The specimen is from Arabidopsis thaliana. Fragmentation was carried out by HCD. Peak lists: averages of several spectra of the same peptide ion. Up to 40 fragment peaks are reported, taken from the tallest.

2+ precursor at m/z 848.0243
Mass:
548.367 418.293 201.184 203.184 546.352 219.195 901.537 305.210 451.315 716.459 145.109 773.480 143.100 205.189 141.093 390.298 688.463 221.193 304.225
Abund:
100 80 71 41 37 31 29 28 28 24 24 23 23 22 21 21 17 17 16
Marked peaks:
mz,ion
548.367,y2
418.293,b1
546.352,b2
901.537,b7
305.210,cleaved tag
451.315,y1
716.459,b4
773.480,b5
390.298,a1
688.463,a4
Top hit: (+304.21)-IQGIGAGFVPK(+304.21) (99%)
Monoisotopic mass: 1694.0340 Da | Intensity explained: 59% | Bonds covered: 7 of 10 | From protein: Cysteine synthase, chloroplastic/chromoplastic (OASB, P47999)